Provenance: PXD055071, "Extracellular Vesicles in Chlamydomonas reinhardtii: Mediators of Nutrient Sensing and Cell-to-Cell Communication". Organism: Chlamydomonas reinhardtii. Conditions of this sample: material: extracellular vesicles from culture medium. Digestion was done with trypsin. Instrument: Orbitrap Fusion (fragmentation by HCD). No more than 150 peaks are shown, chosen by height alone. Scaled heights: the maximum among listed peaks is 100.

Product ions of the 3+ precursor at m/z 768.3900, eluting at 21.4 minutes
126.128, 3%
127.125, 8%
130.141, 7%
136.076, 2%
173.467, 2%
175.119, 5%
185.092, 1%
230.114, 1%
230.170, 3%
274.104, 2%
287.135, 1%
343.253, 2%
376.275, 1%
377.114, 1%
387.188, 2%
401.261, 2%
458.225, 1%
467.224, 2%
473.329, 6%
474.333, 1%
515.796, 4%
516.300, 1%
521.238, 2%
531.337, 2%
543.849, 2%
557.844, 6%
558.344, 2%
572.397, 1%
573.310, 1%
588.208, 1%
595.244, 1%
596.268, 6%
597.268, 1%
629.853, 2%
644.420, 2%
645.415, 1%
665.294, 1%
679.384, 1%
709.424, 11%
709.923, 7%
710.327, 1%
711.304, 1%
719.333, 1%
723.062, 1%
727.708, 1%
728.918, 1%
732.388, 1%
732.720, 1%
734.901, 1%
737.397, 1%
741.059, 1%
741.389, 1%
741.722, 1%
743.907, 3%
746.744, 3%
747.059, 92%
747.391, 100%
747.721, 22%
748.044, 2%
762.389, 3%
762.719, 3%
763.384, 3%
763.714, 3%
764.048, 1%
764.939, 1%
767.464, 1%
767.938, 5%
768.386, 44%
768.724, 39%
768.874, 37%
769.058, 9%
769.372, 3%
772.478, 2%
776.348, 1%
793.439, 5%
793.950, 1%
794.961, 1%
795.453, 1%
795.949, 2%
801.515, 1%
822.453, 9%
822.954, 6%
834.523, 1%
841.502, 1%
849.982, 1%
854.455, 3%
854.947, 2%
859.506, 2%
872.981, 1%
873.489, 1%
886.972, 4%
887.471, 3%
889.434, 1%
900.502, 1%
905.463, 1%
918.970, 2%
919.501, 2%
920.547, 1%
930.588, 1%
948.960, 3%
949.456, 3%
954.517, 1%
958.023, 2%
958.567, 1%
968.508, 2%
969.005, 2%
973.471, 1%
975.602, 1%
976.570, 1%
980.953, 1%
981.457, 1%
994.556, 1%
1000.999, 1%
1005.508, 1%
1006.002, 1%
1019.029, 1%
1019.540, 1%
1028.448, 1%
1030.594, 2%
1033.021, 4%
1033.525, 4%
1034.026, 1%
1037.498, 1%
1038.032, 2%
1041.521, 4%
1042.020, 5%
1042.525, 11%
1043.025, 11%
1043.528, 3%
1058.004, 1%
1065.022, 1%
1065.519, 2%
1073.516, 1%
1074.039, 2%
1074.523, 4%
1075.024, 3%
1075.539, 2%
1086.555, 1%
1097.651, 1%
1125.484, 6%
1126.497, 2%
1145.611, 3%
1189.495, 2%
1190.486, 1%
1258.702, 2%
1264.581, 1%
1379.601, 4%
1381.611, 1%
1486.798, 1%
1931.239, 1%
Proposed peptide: [+229.1629]-LSTLQSVRPAYM[+15.9949]DEYER
Est. probability: 0.99
Not ruled out: -
Chemical formula: C97[13C]4H160N25[15N]O33S
Calculated mass: 2302.1466 Da
Share of listed intensity explained: 60%
Backbone bonds with an ion: 11 of 16
Source protein: Uncharacterized protein (CHLRE_17g721250v5, A0A2K3CQB1)
Location: 227-243
Observed mass: 2302.148 Da
Order not fixed by the main ion series: S2-T3, P9-M12, Y15-E16
Marked peaks: 747.391 [parent-64(3+)+i], 747.059 [parent-64(3+)], 768.386 [parent(3+)], 768.724 [parent(3+)+i], 747.721 [parent-64(3+)+2i], 769.058 [parent(3+)+2i], 127.125 [reporter ion], 130.141 [reporter ion], 1125.484 [y_9-64], 596.268 [y_4], 557.844 [b_8(2+)], 175.119 [y_1], 854.455 [b_13(2+)], 230.170 [whole tag], 948.960 [y_16-64(2+)], 949.456 [y_16-64(2+)+i], 126.128 [reporter ion], 762.389 [parent-18(3+)], 762.719 [parent-18(3+)+i], 558.344 [b_8(2+)+i], 644.420 [b_4], 772.478 [b_5], 1189.495 [y_9], 1126.497 [y_9-64+i], 531.337 [b_3], 918.970 [b_14(2+)], 1065.519 [b_16(2+)+i], 136.076 [Y immonium], 343.253 [b_1], 467.224 [y_3], 859.506 [b_6], 958.567 [b_7], 1065.022 [b_16(2+)], 597.268 [y_4+i], 1097.651 [b_8-17], 981.457 [y_16(2+)+i], 980.953 [y_16(2+)], 711.304 [y_5], 287.135 [y_2-17], 595.244 [y_9(2+)], 841.502 [b_6-18], 930.588 [a_7]